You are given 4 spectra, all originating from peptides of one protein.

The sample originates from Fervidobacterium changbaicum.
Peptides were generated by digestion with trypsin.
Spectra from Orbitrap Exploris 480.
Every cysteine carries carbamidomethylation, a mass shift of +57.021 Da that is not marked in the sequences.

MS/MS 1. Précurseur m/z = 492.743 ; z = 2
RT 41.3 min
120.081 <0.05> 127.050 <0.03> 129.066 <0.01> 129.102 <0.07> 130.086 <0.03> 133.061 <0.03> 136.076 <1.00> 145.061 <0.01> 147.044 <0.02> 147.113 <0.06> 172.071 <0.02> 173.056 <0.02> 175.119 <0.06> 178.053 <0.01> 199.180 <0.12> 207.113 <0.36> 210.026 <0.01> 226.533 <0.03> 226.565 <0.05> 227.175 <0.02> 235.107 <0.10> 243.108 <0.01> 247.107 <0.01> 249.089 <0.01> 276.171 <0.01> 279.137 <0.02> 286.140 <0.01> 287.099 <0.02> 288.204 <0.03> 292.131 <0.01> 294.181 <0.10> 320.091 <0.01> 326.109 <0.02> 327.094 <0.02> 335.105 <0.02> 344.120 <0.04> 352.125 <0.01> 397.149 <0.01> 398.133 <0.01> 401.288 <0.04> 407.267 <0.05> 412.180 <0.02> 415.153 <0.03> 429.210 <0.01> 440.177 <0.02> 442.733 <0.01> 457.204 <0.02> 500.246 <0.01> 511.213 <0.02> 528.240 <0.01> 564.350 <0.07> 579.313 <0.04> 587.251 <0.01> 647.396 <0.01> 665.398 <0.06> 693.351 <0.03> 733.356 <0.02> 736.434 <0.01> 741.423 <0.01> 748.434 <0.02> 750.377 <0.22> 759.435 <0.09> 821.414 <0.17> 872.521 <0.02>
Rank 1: YAGNGDIFK [99%]
Identified fragments:
136.076 immonium Y
207.113 a2
750.377 y7
821.414 y8
235.107 b2
294.181 y2
129.102 y1-H2O
147.113 y1
407.267 y3
120.081 immonium F
344.120 GNGD internal
579.313 y5
130.086 y1-NH3
693.351 y6
172.071 GN internal
733.356 y7-NH3
287.099 NGD internal
173.056 GD internal
129.066 AG internal
276.171 y2-H2O
292.131 b3
145.061 GD-CO internal
286.140 GDI internal
243.108 AGN internal

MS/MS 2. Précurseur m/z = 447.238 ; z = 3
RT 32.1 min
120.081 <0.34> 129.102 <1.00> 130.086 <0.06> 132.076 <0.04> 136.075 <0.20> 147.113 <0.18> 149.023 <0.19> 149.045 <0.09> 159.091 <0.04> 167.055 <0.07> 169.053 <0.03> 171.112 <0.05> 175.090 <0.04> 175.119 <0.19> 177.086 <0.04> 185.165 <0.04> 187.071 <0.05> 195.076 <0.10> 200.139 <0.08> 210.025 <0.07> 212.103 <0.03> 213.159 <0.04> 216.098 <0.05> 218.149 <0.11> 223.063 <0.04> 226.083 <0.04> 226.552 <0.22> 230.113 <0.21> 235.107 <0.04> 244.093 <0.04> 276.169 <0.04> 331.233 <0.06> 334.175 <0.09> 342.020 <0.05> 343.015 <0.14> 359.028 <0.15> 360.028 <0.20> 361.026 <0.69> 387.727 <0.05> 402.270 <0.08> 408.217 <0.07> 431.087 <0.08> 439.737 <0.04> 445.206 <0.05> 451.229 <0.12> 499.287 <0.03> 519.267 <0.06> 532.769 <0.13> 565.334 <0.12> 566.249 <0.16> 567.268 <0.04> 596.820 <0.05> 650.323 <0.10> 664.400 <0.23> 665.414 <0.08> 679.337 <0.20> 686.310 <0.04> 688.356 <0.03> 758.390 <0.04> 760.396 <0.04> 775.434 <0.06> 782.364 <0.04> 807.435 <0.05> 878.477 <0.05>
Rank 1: FKGEAKLDFER [99%]
Identified fragments:
120.081 immonium F
679.337 y5
175.119 y1
566.249 y4
532.769 y9++
451.229 y3
445.206 b4-NH3
878.477 y7
807.435 y6
596.820 y10++
387.727 b7++
276.169 b2
439.737 y7++

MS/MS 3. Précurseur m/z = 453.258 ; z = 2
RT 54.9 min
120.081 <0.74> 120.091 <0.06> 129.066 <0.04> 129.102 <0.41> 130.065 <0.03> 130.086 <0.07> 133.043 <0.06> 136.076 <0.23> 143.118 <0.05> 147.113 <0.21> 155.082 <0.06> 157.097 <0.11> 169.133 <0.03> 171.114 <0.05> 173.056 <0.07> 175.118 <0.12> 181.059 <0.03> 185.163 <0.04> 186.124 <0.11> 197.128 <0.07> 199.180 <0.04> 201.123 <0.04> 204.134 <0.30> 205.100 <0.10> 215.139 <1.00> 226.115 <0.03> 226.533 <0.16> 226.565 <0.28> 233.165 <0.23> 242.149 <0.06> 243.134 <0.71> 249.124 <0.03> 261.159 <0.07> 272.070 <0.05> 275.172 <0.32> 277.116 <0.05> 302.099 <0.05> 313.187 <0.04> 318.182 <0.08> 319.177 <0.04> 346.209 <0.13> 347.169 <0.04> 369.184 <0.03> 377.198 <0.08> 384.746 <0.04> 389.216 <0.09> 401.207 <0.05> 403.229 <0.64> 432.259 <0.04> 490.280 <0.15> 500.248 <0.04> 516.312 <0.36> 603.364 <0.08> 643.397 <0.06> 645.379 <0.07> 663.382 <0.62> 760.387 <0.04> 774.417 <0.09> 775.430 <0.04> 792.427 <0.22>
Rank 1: LEFLGAAGK [99%]
Identified fragments:
215.139 a2
120.081 immonium F
243.134 b2
403.229 y5
663.382 y7
129.102 y1-H2O
516.312 y6
275.172 y3
204.134 y2
233.165 FL-CO internal
792.427 y8
147.113 y1
346.209 y4
186.124 y2-H2O
389.216 FLGA internal
774.417 y8-H2O
318.182 FLG internal
261.159 FL internal
130.086 y1-NH3
242.149 LGA internal
143.118 LG-CO internal
171.114 LG internal
129.066 GA internal
313.187 LGAA internal

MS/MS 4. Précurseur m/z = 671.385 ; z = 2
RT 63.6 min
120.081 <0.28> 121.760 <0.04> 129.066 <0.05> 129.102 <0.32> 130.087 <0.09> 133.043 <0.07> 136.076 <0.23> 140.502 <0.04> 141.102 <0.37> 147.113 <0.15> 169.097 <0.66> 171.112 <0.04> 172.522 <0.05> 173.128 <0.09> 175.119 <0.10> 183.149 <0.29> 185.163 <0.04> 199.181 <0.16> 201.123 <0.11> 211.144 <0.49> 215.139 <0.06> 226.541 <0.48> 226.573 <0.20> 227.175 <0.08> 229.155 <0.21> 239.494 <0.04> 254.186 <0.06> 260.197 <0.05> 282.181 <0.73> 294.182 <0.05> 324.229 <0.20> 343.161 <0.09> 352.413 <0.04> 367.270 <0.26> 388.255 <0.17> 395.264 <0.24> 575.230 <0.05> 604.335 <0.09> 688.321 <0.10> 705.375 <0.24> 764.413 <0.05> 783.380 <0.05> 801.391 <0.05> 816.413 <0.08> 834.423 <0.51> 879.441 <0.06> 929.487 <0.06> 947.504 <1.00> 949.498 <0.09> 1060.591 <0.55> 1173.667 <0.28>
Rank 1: APLIIETSEGAIK [99%]
Identified fragments:
947.504 y9
282.181 b3
169.097 b2
1060.591 y10
834.423 y8
211.144 PL internal
141.102 a2
129.102 y1-H2O
183.149 PL-CO internal
1173.667 y11
367.270 a4
705.375 y7
395.264 b4
324.229 PLI internal
388.255 y4
199.181 LI-CO internal
147.113 y1
604.335 y6
130.087 y1-NH3
816.413 y8-H2O
227.175 LI internal
254.186 a3
929.487 y9-H2O
129.066 GA internal
260.197 y2

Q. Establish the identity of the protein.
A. Fructose-1,6-bisphosphate aldolase, class II (fba, A0ABX5QPG2).

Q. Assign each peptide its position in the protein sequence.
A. APLIIETSEGAIK (42-54), YAGNGDIFK (55-63), FKGEAKLDFER (189-199), LEFLGAAGK (302-310).

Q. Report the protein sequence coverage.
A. The peptides include 42 of the 311 residues of the protein (14%).